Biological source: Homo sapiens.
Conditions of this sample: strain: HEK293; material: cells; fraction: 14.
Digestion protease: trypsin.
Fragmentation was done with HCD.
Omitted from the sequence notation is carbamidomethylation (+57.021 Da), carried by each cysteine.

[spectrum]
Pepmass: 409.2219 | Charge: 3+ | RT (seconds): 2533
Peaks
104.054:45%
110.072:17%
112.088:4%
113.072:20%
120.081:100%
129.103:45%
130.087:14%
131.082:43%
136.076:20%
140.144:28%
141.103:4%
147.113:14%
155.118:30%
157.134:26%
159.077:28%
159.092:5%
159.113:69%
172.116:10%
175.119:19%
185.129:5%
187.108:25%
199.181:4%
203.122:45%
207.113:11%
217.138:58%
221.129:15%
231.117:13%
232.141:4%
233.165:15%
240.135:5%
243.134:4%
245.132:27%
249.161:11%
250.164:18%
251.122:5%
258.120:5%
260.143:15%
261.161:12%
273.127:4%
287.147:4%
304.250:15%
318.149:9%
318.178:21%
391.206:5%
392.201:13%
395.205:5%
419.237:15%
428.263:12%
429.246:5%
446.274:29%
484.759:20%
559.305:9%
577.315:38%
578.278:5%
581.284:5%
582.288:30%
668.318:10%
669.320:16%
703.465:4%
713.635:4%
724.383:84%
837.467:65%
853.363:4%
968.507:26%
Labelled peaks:
  147.113 y1 +K
  131.082 y2++ +N
  318.178 y3 +G
  446.274 y4 +K
  577.315 y5 +M
  724.383 y6 +F
  837.467 y7 +L
  419.237 y7++
  968.507 y8 +M
  484.759 y8++
  159.077 b2 +AS
  129.103 y1-H2O
  130.087 y1-NH3
  428.263 y4-H2O
  429.246 y4-NH3
  240.135 b3-H2O
  159.113 int. SV-CO
  187.108 int. SV
  203.122 int. VM-CO
  217.138 int. ML-CO
  231.117 int. VM
  233.165 int. LF-CO
  245.132 int. ML
  260.143 int. MK
  261.161 int. LF
  318.149 int. SVM
  392.201 int. MLF
  104.054 Imm-M
  120.081 Imm-F
Best candidate: ASVMLFMKGNK
Estimated confidence: 99%
Alternatives: -
PTMs: none
Calculated mass: 1224.6359 Da
Precursor error: +6.5 ppm
Bonds covered: 9 of 10